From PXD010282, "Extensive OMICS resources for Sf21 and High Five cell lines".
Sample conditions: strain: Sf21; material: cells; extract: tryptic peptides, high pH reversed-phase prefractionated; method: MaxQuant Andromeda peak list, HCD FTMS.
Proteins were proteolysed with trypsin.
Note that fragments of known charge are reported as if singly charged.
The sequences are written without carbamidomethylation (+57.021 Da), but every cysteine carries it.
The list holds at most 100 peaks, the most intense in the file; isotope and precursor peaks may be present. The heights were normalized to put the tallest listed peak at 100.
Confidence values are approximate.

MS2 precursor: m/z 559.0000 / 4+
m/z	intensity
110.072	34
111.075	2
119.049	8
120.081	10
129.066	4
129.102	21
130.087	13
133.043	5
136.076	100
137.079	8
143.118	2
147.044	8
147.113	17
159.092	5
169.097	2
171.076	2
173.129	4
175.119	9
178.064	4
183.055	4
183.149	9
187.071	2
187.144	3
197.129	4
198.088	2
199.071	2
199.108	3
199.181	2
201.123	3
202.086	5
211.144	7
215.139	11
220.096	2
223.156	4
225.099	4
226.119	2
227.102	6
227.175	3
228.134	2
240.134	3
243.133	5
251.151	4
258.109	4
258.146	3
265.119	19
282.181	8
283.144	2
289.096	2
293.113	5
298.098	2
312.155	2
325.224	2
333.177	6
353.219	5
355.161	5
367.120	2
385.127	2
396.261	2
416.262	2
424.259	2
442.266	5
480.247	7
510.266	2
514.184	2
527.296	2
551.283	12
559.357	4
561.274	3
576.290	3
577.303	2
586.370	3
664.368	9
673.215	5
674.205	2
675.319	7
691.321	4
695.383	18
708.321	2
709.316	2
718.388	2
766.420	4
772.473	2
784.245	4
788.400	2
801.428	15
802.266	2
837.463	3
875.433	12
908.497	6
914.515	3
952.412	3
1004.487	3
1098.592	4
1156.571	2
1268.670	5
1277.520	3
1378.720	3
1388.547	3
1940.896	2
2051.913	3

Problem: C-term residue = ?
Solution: K (lysine).

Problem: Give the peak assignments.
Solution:
Y immonium: 136.076
H immonium: 110.072
y1-18: 129.102
a2: 265.119
y1: 147.113
y7: 801.428
y1-17: 130.087
y5: 551.283
F immonium: 120.081
y6: 664.368
Y immonium iso1: 137.079
y4: 480.247
y3: 333.177
int PE: 227.102
y11: 1268.670
b2: 293.113
int QPE: 355.161
C(cam) immonium: 133.043
int EQ: 258.109
int IH: 251.151
int IH-28: 223.156
int SH: 225.099
y17-18: 2051.913
int PE-28: 199.108
y8: 914.515
y2-18: 258.146
y12-18: 1378.720
int CQ: 289.096
int GE: 187.071
y10-18^2+: 577.303
int PEQIHI: 718.388
int QP: 226.119
int CSH: 385.127
y16: 1940.896
H immonium iso1: 111.075
int CSH-18: 367.120
int HC: 298.098

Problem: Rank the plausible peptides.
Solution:
#1 YECSHCQPEQIHIAFGEK (prob. 99%)

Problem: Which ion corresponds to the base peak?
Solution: Ion Y immonium is the peak at m/z 136.076: the immonium ion of tyrosine.

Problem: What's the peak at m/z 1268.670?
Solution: m/z 1268.670 corresponds to y11, i.e. the last 11 residues (PEQIHIAFGEK), charge 1+.